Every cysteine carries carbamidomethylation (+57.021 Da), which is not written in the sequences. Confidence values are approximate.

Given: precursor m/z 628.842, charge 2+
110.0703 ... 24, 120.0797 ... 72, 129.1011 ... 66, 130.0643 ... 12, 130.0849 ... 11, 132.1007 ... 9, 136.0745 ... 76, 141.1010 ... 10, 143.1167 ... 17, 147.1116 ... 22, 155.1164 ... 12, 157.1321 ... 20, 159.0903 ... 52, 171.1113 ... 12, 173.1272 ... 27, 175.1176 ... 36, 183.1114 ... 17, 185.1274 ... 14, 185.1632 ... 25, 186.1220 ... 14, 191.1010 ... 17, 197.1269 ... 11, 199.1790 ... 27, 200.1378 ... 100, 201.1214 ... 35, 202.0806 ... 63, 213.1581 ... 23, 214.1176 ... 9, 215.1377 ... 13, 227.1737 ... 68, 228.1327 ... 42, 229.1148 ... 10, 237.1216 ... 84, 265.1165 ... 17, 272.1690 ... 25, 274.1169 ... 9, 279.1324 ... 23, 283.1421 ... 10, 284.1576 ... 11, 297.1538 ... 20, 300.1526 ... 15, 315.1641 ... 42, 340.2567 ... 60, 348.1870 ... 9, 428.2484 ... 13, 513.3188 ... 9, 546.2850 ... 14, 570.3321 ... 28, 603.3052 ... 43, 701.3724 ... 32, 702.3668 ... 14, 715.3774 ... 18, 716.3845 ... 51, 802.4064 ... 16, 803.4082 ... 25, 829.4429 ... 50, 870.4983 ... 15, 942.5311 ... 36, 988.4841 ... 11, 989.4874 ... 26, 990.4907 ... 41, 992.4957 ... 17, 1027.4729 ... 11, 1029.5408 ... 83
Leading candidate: NISLQMGPQIR
Conf.: secure
Elemental formula: C53H93N17O16S
Theoretical neutral mass: 1255.6707 Da
Backbone bonds with an ion: 6 of 10
Precursor neutral mass: 1255.669 Da
Residues the ladder does not order: N1-I2, G7-I10
Assignments: 175.1176: y1, 200.1378: a2, 228.1327: b2, 297.1538: b3-H2O, 315.1641: b3, 428.2484: b4, 570.3321: y5, 701.3724: y6, 1029.5408: y9

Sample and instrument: Sample details: organism: human gut metagenome; material: feces (ex vivo cultured gut microbiota). Proteolytic enzyme: trypsin. Data were collected with HCD fragmentation on Orbitrap Exploris 480.